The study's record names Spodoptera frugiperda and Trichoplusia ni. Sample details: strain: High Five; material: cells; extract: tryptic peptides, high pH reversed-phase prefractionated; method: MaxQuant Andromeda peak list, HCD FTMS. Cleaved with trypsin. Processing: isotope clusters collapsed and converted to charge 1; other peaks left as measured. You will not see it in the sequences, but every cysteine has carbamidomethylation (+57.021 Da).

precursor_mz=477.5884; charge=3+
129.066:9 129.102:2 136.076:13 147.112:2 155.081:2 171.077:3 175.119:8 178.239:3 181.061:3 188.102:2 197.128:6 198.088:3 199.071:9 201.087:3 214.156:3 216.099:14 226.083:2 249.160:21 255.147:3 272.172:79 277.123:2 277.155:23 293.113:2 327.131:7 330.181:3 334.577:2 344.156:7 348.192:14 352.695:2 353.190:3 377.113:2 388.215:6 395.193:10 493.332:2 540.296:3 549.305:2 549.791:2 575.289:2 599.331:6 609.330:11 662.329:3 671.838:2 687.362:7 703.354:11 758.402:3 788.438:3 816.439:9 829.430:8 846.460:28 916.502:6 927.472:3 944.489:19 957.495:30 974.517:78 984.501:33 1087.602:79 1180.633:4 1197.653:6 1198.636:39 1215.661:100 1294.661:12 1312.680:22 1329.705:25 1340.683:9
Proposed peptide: TNQIQAAFREPR
Probability: 99%
Competing matches: none found
Formula: C61H99N21O19 | Backbone bonds with an ion: 9 of 11 | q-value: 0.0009 | Precursor neutral mass: 1429.743 Da | Residues whose order the peaks leave open: F8-E10
Annotation: y10 at 1215.661 | y9 at 1087.602 | y2 at 272.172 | y8 at 974.517 | y10-NH3 at 1198.636 | y8-NH3 at 957.495 | y7 at 846.460 | y11 at 1329.705 | y11-NH3 at 1312.680 | b2 at 216.099 | b2-NH3 at 199.071 | y7-NH3 at 829.430 | y1 at 175.119 | y5-NH3 at 687.362 | b3-NH3 at 327.131 | b3 at 344.156 | y6 2+ at 388.215 | y10-H2O 2+ at 599.331 | y10-H2O at 1197.653 | y6-NH3 at 758.402 | b2-H2O at 198.088 | y4-NH3 at 540.296 | y2-NH3 at 255.147 | a2 at 188.102 | y5 2+ at 352.695